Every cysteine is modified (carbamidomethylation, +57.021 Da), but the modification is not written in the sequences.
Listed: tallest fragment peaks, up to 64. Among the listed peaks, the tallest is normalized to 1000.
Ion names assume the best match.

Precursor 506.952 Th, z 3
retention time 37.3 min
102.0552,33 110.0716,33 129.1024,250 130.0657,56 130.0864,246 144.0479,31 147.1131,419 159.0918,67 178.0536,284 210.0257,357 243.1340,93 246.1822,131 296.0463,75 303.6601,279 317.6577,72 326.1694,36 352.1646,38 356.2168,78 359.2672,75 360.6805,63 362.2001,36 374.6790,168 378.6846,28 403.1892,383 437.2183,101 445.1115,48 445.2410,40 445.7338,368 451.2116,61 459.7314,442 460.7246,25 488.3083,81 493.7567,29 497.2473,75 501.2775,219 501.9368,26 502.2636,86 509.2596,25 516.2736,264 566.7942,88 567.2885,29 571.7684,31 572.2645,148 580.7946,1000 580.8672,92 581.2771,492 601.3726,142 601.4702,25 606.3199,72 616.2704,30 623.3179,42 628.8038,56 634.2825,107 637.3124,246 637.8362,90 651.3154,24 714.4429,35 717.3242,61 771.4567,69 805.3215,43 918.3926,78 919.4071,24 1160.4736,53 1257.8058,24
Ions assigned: immonium E at 102.0552, immonium H at 110.0716, y1-H2O at 129.1024, y1-NH3 at 130.0864, y1 at 147.1131, internal IE at 243.1340, y2 at 246.1822, b5 2+ at 317.6577, internal IIE at 356.2168, y3 at 359.2672, b6 2+ at 374.6790, b7 2+ at 403.1892, b8 2+ at 459.7314, y4 at 488.3083, b4 at 497.2473, prec-NH3 3+ at 501.2775, b9 2+ at 516.2736, b10 2+ at 580.7946
Suggested sequence: [Gln->pyro-Glu]-QTQRHNGIIELVK
Confidence: confident, 99%
Formula: C66H111N21O20
Calculated monoisotopic mass: 1517.8314 Da
Share of listed intensity explained: 49%
Backbone bonds with an ion: 9 of 12
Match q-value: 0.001
Organism: Escherichia coli
Order not shown by the fragments: Q1-R4

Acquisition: The material is from Escherichia coli. Proteolytic enzyme: trypsin. How were the spectra acquired? On LTQ Orbitrap Elite, using HCD.